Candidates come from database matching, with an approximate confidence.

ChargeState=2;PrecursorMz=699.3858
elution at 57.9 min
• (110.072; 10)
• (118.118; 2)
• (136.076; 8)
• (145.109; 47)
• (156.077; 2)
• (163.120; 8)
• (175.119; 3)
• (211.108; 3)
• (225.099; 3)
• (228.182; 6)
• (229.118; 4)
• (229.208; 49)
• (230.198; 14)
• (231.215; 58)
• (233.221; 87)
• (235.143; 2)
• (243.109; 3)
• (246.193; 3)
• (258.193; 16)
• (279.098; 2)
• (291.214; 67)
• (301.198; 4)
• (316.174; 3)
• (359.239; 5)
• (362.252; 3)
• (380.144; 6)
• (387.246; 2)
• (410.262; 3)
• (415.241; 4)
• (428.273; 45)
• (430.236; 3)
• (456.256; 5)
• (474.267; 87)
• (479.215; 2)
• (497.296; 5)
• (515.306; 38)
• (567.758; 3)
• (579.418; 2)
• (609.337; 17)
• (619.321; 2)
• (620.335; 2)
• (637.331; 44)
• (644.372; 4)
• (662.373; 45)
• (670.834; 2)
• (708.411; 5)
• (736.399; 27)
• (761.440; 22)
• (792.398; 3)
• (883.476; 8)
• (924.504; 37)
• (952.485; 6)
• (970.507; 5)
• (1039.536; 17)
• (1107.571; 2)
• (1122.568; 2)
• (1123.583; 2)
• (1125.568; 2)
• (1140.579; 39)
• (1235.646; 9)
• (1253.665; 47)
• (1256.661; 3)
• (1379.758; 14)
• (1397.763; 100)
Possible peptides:
#1 [+144.1021]-LTDYVFSHK[+144.1021]: 0.99
Modified residues: an iTRAQ 4-plex tag on the N-terminus and an iTRAQ 4-plex tag on K9; Chemical formula: C60[13C]6H100N14[15N]2O17; Calculated monoisotopic mass: 1396.7594 Da; Explained intensity: 67%; Protein match: TrfA (ESCNG_190009, D5K9I6); Location: 227-235; Organism: Neisseria gonorrhoeae; Neutral mass: 1396.757 Da
Assigned peaks: y1 291.214 | y2 428.273 | y3 515.306 | y4 662.373 | y5 761.440 | y6 924.504 | y7 1039.536 | y8 1140.579 | b1 258.193 | b2 359.239 | b3 474.267 | b4 637.331 | b5 736.399 | b7 970.507 | y2-H2O 410.262 | y3-H2O 497.296 | y8-H2O 1122.568 | b3-H2O 456.256 | b4-H2O 619.321 | b7-H2O 952.485 | a1 230.198 | a4 609.337 | prec 1397.763 | internal SH 225.099 | internal DY 279.098 | internal TDY 380.144 | internal TDYV 479.215 | imm(H) 110.072 | imm(Y) 136.076 | whole tag 145.109

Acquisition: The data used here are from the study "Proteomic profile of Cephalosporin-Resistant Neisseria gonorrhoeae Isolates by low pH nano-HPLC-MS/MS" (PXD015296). The sample material stems from Neisseria gonorrhoeae. Experimental condition: material: cells; medium: GC agar; time: 20 h growth; extract: whole-cell lysate, tryptic peptides; itraq channels: reference strain ATCC 49226 (114) and three cephalosporin-resistant clinical isolates (115, 116, 117). Protein digestion was performed with trypsin. Tandem mass spectra were obtained on Q Exactive.